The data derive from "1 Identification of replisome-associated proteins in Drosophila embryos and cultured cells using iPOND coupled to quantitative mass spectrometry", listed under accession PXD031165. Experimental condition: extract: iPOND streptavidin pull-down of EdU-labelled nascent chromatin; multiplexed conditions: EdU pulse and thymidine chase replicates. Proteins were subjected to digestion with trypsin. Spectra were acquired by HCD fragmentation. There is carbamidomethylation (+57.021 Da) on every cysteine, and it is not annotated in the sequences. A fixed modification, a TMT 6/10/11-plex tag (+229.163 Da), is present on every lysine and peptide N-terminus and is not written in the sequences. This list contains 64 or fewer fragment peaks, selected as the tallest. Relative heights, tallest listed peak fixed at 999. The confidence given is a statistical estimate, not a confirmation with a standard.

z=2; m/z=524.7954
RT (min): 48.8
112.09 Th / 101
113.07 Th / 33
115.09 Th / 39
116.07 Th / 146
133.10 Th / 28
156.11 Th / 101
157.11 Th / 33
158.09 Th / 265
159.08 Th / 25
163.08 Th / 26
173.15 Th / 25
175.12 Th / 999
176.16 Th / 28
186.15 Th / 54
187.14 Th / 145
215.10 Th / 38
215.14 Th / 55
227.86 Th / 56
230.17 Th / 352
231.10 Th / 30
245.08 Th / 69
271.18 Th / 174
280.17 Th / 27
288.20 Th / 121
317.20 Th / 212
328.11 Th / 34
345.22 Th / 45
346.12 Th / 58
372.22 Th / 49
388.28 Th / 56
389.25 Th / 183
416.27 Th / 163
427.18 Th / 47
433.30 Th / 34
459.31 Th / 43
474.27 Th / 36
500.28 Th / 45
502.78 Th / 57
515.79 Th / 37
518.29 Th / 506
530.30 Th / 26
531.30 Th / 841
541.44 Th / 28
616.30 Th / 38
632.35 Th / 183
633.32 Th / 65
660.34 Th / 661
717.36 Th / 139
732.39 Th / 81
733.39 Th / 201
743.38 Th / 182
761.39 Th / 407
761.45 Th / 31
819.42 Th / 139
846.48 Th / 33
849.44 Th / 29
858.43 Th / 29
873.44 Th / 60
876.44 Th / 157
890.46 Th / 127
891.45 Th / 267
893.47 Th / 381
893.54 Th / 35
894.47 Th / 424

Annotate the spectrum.
175.12 (y1); 288.20 (y2); 389.25 (y3); 518.29 (y4); 633.32 (y5); 732.39 (y6); 317.20 (b1); 416.27 (b2); 531.30 (b3); 660.34 (b4); 761.39 (b5); 157.11 (y1-18); 158.09 (y1-17); 271.18 (y2-17); 372.22 (y3-17); 500.28 (y4-18); 616.30 (y5-17); 743.38 (b5-18); 388.28 (a2); 632.35 (a4); 733.39 (a5); 515.79 (prec-18^2+); 187.14 (int. TI-28); 215.10 (int. VD); 215.14 (int. TI); 231.10 (int. ET); 245.08 (int. DE); 328.11 (int. DET-18); 346.12 (int. DET); 112.09 (Imm-R-17); 230.17 (intact tag)

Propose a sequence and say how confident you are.
#1 SVDETIR [0.99]

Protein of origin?
thioredoxin-dependent peroxiredoxin (Prx4, Q9V3Q4), residues 195 to 201.